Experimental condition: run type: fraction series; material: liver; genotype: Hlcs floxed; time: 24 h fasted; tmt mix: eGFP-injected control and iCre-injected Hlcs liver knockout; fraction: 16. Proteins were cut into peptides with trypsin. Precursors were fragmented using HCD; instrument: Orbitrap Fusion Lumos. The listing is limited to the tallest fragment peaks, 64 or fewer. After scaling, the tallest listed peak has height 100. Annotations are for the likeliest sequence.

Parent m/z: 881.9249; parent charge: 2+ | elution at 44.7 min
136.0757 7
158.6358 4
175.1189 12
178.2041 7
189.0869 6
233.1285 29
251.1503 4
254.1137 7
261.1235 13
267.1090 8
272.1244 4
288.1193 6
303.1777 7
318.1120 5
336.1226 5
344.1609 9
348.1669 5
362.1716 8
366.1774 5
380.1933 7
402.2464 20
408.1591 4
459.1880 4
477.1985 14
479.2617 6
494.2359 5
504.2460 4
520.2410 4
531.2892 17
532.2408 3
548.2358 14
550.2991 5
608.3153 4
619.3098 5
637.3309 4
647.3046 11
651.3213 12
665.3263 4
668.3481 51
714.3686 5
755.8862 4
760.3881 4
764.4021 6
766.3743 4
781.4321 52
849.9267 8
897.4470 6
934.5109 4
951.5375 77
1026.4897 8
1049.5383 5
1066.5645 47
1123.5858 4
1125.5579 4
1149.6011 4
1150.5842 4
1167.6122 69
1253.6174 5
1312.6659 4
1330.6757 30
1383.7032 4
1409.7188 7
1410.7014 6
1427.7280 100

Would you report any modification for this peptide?
Yes, modified as follows: oxidation on M3.

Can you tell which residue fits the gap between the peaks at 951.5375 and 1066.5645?
The distance between the peaks is 115.0270, which fits the residue mass of aspartate (D), 115.0269.

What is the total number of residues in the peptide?
15 residues long.

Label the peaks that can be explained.
175.1189	y1+
303.1777	y2+
402.2464	y3+
531.2892	y4+
668.3481	y5+
781.4321	y6+
951.5375	y8+
1066.5645	y9+
1167.6122	y10+
1330.6757	y11+
1427.7280	y12+
714.3686	y12++
189.0869	b2+
336.1226	b3+
651.3213	y5-NH3+
764.4021	y6-NH3+
934.5109	y8-NH3+
1049.5383	y9-NH3+
1149.6011	y10-H2O+
1150.5842	y10-NH3+
1312.6659	y11-H2O+
1409.7188	y12-H2O+
1410.7014	y12-NH3+
272.1244	b3-CH4SO+
318.1120	b3-H2O+
532.2408	b5-CH4SO+
849.9267	precursor-CH4SO++
233.1285	int(PY-CO)
251.1503	int(IH)
261.1235	int(PY)
267.1090	int(HE)
288.1193	int(TDA)
344.1609	int(PYT-H2O)
348.1669	int(HEV-H2O)
362.1716	int(PYT)
366.1774	int(HEV)
380.1933	int(IHE)
408.1591	int(M[+15.9949]PY)
477.1985	int(PYTD)
479.2617	int(VIHE)
494.2359	int(HEVQ)
548.2358	int(PYTDA)
647.3046	int(PYTDAV)
136.0757	Y immonium

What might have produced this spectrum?
TSM[+15.9949]PYTDAVIHEVQR
Certainty: 0.99

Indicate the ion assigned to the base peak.
m/z 1427.7280 is labelled y12+, which refers to the last 12 residues (PYTDAVIHEVQR), charge 1+.

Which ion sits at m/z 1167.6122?
The signal at m/z 1167.6122 is annotated y10+: the last 10 residues (TDAVIHEVQR), charge 1+.

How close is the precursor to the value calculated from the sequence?
The m/z calculates to 881.9251, so the error is -0.2 ppm.

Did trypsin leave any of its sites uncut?
No missed cleavages.